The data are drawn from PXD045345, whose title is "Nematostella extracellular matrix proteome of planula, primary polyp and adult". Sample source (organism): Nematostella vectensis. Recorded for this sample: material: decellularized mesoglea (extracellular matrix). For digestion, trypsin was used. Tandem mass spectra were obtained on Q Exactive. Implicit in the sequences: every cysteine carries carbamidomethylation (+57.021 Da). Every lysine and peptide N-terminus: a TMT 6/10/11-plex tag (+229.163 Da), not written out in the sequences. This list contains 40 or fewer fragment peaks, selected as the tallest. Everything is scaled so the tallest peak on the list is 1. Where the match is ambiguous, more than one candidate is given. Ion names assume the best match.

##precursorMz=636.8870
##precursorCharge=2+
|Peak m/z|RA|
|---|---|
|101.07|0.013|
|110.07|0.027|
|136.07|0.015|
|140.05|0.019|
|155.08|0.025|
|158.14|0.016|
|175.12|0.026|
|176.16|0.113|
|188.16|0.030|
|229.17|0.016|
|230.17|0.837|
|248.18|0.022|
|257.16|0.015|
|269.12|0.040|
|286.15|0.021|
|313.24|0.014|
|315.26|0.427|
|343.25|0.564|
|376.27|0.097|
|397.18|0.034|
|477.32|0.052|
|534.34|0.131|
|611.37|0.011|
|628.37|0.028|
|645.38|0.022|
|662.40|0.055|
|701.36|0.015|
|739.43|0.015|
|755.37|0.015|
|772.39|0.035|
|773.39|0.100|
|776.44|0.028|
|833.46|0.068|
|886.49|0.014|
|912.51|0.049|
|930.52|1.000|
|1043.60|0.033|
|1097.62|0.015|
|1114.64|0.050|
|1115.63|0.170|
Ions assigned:
* 376.27 = y1 +K
* 477.32 = y2 +T
* 534.34 = y3 +G
* 662.40 = y4 +Q
* 776.44 = y5 +N
* 833.46 = y6 +G
* 930.52 = y7 +P
* 343.25 = b1 +I
* 611.37 = b4 +PGN
* 739.43 = b5 +Q
* 645.38 = y4-NH3
* 912.51 = y7-H2O
* 315.26 = a1
* 628.37 = precursor-NH3 2+
* 155.08 = internal PG
* 269.12 = internal PGN
* 397.18 = internal PGNQ
* 101.07 = Imm-Q
* 230.17 = tag ion
Possible sequences:
#1 IPGNQGTK - 0.99
Modifications: only the fixed ones
Elemental formula: C50[13C]8H99N13[15N]2O16
Monoisotopic mass: 1271.7603 Da
Precursor mass error: -0.7 ppm
Intensity explained: 82%
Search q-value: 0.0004
Protein: SCP domain-containing protein (NEMVEDRAFT_v1g79411, A7RF72)
Protein positions: 138-145